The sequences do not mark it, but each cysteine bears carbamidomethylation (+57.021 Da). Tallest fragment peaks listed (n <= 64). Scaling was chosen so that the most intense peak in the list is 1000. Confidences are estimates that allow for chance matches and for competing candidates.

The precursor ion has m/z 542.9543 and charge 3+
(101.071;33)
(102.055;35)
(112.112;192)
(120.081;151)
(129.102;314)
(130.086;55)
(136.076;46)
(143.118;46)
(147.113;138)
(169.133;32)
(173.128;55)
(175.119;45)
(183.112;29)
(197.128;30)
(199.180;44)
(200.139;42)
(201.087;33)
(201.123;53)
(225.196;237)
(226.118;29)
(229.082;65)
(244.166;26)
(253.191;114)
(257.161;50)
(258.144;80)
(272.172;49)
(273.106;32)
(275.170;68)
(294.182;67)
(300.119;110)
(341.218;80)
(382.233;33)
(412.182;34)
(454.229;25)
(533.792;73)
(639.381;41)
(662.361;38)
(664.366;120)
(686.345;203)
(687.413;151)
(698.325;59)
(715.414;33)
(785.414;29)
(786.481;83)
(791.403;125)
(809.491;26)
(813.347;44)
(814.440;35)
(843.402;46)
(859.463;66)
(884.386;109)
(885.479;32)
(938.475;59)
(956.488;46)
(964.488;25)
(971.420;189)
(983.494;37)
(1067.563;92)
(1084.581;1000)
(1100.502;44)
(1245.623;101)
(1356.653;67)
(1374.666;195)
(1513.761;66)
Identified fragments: y(1) (147.113); y(2) (275.170); y(6) (686.345); y(7) (814.440); y(8) (885.479); y(11) (1245.623); y(12) (1374.666); b(2) (253.191); b(3) (382.233); y(1)-H2O (129.102); y(1)-NH3 (130.086); y(2)-H2O (257.161); y(2)-NH3 (258.144); y(12)-H2O (1356.653); a(1) (112.112); a(2) (225.196); internal PQAD (412.182); Q immonium (101.071); E immonium (102.055)
Leading candidate: [+26.0157]-ILECSLAKPQADQK (prob. 80%); else none of these (prob. 20%)

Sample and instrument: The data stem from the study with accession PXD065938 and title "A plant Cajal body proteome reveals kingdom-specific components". Sample: Nicotiana benthamiana. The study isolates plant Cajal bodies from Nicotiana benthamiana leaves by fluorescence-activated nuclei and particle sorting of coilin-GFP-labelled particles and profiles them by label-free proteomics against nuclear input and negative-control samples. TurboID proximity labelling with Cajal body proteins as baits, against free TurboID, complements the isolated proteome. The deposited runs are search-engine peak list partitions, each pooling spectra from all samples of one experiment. Protease: trypsin. Peaks come from MaxQuant's processed lists, in which most multiply charged fragments are given as 1+.